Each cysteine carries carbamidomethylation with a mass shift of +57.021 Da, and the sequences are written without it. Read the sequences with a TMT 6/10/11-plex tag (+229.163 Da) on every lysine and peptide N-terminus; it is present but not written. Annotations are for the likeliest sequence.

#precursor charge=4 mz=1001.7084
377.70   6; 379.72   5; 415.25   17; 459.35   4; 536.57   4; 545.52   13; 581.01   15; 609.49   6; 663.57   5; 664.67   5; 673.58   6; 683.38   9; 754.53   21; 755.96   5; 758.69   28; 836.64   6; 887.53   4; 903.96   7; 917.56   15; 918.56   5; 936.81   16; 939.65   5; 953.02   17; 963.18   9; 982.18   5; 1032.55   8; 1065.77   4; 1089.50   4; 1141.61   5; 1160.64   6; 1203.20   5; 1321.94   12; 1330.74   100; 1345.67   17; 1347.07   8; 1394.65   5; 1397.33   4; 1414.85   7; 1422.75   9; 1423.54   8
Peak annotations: 379.72 y6^2+, 663.57 y11^2+, 1422.75 y27^2+, 415.25 b2 +GQ, 683.38 b5 +PGN, 754.53 b6 +A, 917.56 b7 +Y, 459.35 b7^2+, 1032.55 b8 +D, 1089.50 b9 +G, 545.52 b9^2+, 1160.64 b10 +A, 581.01 b10^2+, 1345.67 b12 +GQ, 1397.33 b27^2+, 936.81 y18-H3PO4^2+, 918.56 b7 isotope
Top hit: GQPGNAYDGAGQPSAAYLSMSQGAVANANST(ph)PPPYER [40%]; alternatively GQPGNAYDGAGQPSAAYLSMSQGAVANANS(ph)TPPPYER [20%]; alternatively GQPGNAYDGAGQPSAAYLSMS(ph)QGAVANANSTPPPYER [10%]; alternatively GQPGNAYDGAGQPS(ph)AAYLSMSQGAVANANSTPPPYER [10%]; alternatively another sequence or form [20%]
Localization is not certain.

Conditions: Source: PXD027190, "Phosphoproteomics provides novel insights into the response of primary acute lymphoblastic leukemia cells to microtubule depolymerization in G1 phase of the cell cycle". Organism of origin: Homo sapiens. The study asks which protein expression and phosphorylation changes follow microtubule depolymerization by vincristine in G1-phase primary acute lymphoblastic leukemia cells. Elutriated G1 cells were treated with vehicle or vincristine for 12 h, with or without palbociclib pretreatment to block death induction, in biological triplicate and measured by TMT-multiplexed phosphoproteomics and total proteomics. The sample: strain: ALL-5 primary acute lymphoblastic leukemia cells; material: cells (G1 phase, elutriated); health: acute lymphoblastic leukemia; medium: Iscove's Modified Dulbecco's Medium with supplements; extract: phosphopeptide enriched (TiO2 and Fe-NTA). Proteolysis: trypsin. MS/MS acquired on Orbitrap Fusion Lumos. The fragment scans are low resolution (about ±0.5 m/z).